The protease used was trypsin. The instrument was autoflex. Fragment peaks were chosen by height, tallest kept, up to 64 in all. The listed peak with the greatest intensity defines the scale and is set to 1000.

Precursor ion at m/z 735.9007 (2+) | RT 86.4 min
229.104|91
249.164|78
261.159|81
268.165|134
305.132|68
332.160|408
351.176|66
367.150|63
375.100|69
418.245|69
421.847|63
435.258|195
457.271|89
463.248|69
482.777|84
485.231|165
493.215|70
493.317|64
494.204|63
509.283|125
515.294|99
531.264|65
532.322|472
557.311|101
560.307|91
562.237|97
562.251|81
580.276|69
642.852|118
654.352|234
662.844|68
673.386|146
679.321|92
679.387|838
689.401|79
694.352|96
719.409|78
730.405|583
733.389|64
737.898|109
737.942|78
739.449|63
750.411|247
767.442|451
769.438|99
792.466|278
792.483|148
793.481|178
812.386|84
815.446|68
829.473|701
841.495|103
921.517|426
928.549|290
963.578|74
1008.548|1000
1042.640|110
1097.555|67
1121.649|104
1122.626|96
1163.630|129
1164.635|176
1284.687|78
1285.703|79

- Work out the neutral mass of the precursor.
  The m/z less the proton mass (1.00728), all multiplied by 2, is 1469.787 Da.

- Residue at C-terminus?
  Residue: arginine (R).

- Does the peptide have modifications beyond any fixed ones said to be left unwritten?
  Modifications to report: none.

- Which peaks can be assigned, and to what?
  332.160	b3-H2O
418.245	y3-NH3
435.258	a4
463.248	b4
515.294	y4-NH3
532.322	y4
642.852	y10++
679.321	b6
679.387	y5
792.483	y6
921.517	y7
1008.548	y8
1121.649	y9
1284.687	y10

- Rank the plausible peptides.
  VSYLSEIFPLFR, secure, 99%

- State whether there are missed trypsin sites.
  The peptide contains none.